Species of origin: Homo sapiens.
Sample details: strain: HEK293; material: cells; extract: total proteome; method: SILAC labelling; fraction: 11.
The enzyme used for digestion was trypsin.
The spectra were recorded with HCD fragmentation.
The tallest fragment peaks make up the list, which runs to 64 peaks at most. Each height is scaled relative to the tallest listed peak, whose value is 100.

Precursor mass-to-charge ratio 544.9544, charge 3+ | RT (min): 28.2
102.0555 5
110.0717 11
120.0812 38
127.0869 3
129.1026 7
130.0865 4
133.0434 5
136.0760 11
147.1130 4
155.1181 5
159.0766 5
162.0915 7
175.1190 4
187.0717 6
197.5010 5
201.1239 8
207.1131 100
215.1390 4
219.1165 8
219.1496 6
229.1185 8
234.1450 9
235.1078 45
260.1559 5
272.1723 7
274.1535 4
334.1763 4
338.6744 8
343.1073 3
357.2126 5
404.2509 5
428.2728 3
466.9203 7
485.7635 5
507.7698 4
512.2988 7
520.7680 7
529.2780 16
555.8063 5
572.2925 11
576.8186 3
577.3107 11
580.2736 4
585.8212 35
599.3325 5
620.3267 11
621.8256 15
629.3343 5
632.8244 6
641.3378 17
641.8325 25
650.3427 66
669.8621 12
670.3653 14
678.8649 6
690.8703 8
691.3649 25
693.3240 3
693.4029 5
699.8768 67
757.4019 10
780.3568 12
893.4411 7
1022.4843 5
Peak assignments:
m/z 102.06: imm E
m/z 120.08: imm F
m/z 175.12: y1
m/z 201.12: internal LS
m/z 207.11: a2
m/z 229.12: internal VE
m/z 235.11: b2
m/z 272.17: y2
m/z 334.18: b3
m/z 357.21: y5++
m/z 428.27: y3
m/z 466.92: y12+++
m/z 485.76: y8++
m/z 520.77: y9-NH3++
m/z 529.28: y9++
m/z 576.82: y10-H2O++
m/z 577.31: y10-NH3++
m/z 585.82: y10++
m/z 641.34: y11-H2O++
m/z 641.83: y11-NH3++
m/z 650.34: y11++
m/z 690.87: y12-H2O++
m/z 691.36: y12-NH3++
m/z 699.88: y12++
Top hit: SFVELSGAERERPR (confident, 99%)
Modified residues: none
Elemental formula: C69H113N23O23
Precursor mass error: +2.1 ppm
Share of listed intensity explained: 66%
Bonds covered: 9 of 13
From protein: Nuclear pore complex protein Nup160 (NUP160, Q12769)
Protein positions: 44-57
Taxon: Homo sapiens
Order taken from the database: S1-F2, G7-E9, R10-E11